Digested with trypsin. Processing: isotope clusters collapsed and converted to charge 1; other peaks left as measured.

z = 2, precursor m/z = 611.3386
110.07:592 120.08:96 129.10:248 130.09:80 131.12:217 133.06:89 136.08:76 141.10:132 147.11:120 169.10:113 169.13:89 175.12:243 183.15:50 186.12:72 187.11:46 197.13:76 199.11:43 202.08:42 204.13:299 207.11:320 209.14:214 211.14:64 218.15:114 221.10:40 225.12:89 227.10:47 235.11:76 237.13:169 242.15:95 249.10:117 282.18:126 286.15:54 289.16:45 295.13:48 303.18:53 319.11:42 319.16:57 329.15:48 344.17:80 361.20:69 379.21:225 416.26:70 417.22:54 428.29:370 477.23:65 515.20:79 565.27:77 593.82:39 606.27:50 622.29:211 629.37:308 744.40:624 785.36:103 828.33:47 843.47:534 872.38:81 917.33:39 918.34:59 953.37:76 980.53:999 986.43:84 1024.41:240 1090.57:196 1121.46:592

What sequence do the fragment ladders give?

Precursor neutral mass is 1220.663 Da (m/z 611.3386, charge state 2+).

y series, read from the C-terminus, beginning at water plus a proton (19.018):
y1 175.12: +156.10 = R
y2 303.18: +128.06 = Q
y3 416.26: +113.08 = L/I
y5 629.37: +213.11 = a gap that fits G + R, or N + V (order open)
y6 744.40: +115.03 = D
y7 843.47: +99.07 = V
y8 980.53: +137.06 = H
What is left from the last y ion to MH+: 241.14 = a gap that fits L/I + Q (order open)

Start at 1.007 (a proton) and follow the b series from the N-terminus:
b2 242.15: +241.14 = a gap that fits L/I + Q (order open)
b3 379.21: +137.06 = H

What the steps support is (241.14 Da)HVD(213.11 Da)LQR; they leave the rest open. L = Leu or Ile.

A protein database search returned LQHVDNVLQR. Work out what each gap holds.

Gap 241.14 -> LQ (241.143)
Gap 213.11 -> NV (213.111)
Peptide mass: 1220.663 Da (calculated).

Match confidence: very high, 99%
Fragment matches: immonium H 110.07; y1 175.12; int HV-CO 209.14; b2-NH3 225.12; int HV 237.13; b2 242.15; y2-NH3 286.15; y2 303.18; int VDN 329.15; b3-H2O 361.20; b3 379.21; y3 416.26; y5 629.37; y6 744.40; y7 843.47; y8 980.53; y9-H2O 1090.57